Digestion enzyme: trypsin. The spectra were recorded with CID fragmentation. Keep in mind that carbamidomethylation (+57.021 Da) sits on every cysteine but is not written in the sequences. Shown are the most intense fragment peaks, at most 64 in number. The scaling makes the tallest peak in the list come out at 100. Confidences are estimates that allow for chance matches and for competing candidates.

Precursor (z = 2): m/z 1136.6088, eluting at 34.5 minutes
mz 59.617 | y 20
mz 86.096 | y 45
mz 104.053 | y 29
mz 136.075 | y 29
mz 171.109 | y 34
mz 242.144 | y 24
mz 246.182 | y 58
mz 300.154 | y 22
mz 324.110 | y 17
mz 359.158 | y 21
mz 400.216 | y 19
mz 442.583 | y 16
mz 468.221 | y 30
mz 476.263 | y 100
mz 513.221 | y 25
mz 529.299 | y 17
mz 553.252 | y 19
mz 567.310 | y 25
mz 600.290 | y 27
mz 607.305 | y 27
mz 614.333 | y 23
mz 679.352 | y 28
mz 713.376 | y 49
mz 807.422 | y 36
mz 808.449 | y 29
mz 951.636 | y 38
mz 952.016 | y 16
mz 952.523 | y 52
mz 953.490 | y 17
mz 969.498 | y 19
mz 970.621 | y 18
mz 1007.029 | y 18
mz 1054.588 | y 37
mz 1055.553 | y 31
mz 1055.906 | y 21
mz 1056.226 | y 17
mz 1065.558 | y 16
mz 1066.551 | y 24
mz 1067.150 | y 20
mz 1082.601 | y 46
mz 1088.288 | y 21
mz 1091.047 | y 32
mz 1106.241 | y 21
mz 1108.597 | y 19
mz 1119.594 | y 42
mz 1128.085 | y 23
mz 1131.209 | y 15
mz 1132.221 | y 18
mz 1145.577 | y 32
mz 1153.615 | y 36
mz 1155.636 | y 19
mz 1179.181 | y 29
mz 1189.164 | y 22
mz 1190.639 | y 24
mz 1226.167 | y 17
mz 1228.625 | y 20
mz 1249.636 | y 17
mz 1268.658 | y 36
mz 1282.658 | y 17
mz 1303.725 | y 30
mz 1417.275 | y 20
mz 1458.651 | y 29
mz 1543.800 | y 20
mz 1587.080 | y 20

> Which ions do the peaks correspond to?
246.182: y2 +VK
476.263: y4 +ET
607.305: y5 +M
807.422: y7 +SL
1119.594: y10 +QAL
1190.639: y11 +A
1303.725: y12 +L
952.016: y17++
600.290: b6
713.376: b7 +L
969.498: b9 +QQ
1082.601: b10 +L
1153.615: b11 +A
1007.029: y18-H2O++
1065.558: b10-NH3
1054.588: a10
1128.085: precursor-NH3++
400.216: internal QALS
86.096: imm L/I
104.053: imm M

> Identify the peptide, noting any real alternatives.
LGAQETLQQLAQALSLMETVK
Probability: 99%
Alternatives: none found

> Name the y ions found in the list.
y2, y4, y5, y7, y10, y11, y12 and y17.

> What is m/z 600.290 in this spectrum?
You are looking at b6 at m/z 600.290, which corresponds to the first 6 residues (LGAQET), charge 1+.